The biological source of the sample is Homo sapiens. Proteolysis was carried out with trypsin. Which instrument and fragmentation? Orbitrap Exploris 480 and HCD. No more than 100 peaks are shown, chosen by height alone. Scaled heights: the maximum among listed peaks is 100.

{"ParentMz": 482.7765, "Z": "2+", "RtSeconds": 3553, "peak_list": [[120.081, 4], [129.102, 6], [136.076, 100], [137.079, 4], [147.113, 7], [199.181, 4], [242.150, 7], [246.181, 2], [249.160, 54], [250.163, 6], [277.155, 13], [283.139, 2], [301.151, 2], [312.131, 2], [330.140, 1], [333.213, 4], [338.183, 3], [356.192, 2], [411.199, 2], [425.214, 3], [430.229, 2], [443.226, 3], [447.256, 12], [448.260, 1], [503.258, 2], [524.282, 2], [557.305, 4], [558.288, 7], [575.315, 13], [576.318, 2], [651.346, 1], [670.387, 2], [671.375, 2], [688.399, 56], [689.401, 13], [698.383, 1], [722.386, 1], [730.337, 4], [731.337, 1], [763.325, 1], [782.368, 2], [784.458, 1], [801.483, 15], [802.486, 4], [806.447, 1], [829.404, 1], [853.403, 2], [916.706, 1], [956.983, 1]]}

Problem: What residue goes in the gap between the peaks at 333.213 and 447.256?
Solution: The step is 114.043; asparagine (N) has residue mass 114.043 and matches it.

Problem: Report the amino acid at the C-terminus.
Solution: K (lysine).

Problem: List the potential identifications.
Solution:
#1 YLLQNSVK - secure

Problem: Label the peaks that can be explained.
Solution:
- y(1)-H2O, 129.102
- immonium Y, 136.076
- immonium Y M+1, 137.079
- y(1), 147.113
- internal-LQ, 242.150
- y(2), 246.181
- a(2), 249.160
- a(2) M+1, 250.163
- b(2), 277.155
- internal-NSV-H2O, 283.139
- internal-NSV, 301.151
- internal-QNS-H2O, 312.131
- internal-QNS, 330.140
- y(3), 333.213
- internal-LQN, 356.192
- y(4)-NH3, 430.229
- internal-LQNS, 443.226
- y(4), 447.256
- y(4) M+1, 448.260
- y(5)-H2O, 557.305
- y(5)-NH3, 558.288
- y(5), 575.315
- y(5) M+1, 576.318
- y(6)-H2O, 670.387
- y(6)-NH3, 671.375
- y(6), 688.399
- y(6) M+1, 689.401
- y(7)-NH3, 784.458
- y(7), 801.483
- y(7) M+1, 802.486

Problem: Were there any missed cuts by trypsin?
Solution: No site was missed.

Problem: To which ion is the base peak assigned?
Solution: Ion immonium Y is the peak at m/z 136.076: the immonium ion of tyrosine.

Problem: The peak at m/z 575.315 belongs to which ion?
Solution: The ion observed at m/z 575.315 is y(5). It represents the last 5 residues (QNSVK), charge 1+.

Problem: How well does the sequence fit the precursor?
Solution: Since the calculated m/z is 482.7767, the error works out to -0.5 ppm.